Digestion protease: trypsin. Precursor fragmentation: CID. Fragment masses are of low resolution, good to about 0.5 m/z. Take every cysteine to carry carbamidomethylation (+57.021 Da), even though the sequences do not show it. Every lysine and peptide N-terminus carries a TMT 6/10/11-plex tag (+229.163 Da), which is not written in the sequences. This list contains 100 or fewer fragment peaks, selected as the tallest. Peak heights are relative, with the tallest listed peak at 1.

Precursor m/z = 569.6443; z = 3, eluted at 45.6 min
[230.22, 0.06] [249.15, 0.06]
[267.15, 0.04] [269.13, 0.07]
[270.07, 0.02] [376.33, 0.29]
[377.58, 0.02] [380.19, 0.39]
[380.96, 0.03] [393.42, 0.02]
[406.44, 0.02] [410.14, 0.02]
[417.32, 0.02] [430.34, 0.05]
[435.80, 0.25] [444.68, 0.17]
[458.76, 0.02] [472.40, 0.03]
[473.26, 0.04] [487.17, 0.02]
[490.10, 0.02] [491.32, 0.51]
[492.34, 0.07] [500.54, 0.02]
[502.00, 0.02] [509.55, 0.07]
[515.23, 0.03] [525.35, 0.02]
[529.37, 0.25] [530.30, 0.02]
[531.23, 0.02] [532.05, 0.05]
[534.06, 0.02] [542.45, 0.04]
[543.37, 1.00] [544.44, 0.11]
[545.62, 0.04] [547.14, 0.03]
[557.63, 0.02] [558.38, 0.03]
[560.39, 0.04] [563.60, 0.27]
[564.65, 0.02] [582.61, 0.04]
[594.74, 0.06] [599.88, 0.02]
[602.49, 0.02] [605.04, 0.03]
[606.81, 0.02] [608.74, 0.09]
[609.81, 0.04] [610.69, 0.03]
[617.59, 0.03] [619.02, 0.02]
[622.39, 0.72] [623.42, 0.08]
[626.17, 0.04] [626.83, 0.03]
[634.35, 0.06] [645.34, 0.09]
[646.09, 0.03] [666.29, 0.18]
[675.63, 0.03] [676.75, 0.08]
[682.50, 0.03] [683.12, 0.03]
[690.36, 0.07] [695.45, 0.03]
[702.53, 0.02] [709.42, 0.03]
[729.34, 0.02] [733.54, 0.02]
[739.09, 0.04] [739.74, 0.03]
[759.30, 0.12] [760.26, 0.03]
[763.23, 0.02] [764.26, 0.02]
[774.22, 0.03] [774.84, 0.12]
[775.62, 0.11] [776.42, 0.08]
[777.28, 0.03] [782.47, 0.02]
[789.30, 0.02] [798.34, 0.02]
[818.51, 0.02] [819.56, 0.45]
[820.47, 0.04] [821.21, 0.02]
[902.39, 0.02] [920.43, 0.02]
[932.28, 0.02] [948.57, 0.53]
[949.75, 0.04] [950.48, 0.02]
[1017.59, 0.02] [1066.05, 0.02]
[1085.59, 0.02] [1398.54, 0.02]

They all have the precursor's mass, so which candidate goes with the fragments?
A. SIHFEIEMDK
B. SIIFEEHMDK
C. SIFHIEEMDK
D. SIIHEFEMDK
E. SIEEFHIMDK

SIIFEEHMDK, candidate B. The number of matched b and y ions is 9 for A, 18 for B, 9 for C, 10 for D and 10 for E.

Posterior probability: 0.99
Labelled peaks:
b3 or b7^2+: 543.37
y3: 622.39
b6: 948.57
y2: 491.32
b5: 819.56
y4^2+: 380.19
y1: 376.33
prec-H2O^3+: 563.60
y5-H2O^2+: 435.80
b9^2+: 666.29
y5^2+: 444.68
y4: 759.30
b8^2+: 608.74
y3 M+1: 623.42
y2 M+1: 492.34
b2: 430.34
b6 M+1: 949.75
b5 M+1: 820.47
y4 M+1: 760.26
b7: 1085.59
b3-H2O: 525.35
y6: 1017.59